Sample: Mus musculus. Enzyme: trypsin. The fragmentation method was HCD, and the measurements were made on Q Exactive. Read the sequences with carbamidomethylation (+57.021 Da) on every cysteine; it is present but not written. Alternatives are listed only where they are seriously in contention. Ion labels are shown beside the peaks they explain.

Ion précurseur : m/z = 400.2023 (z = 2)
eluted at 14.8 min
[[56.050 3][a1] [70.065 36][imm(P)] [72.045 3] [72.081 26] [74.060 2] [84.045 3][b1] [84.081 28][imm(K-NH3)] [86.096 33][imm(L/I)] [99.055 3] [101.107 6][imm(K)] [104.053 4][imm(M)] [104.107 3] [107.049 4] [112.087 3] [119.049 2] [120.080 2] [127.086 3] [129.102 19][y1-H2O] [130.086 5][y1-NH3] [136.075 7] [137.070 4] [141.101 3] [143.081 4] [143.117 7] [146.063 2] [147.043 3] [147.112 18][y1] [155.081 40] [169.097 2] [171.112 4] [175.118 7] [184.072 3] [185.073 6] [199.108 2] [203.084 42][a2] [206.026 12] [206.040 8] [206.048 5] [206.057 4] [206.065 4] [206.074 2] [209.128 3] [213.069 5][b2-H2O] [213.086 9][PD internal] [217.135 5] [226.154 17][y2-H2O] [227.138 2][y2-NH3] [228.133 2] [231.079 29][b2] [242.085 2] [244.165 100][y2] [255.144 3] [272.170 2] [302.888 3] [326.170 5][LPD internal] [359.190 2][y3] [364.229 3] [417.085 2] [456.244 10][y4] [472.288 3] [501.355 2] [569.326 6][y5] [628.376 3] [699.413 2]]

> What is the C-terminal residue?
Lysine (K)

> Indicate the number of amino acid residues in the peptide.
The peptide has 7 residues.

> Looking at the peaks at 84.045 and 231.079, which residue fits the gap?
Delta = 147.034; match: methionine (M) with oxidation (residue mass 147.035).

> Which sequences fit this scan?
[Delta:H(2)C(2)]-GM[Oxidation]LPDPK (confidence 90%)

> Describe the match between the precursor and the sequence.
The m/z calculates to 400.2046, so the error is -5.7 ppm.

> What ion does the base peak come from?
m/z 244.165, ion y2, the last 2 residues (PK), charge 1+.

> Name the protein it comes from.
ADP/ATP translocase 1 (Slc25a4, P48962), residues 200 to 206; it is shared, with other genes numbering 1.

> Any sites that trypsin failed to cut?
Count: 0.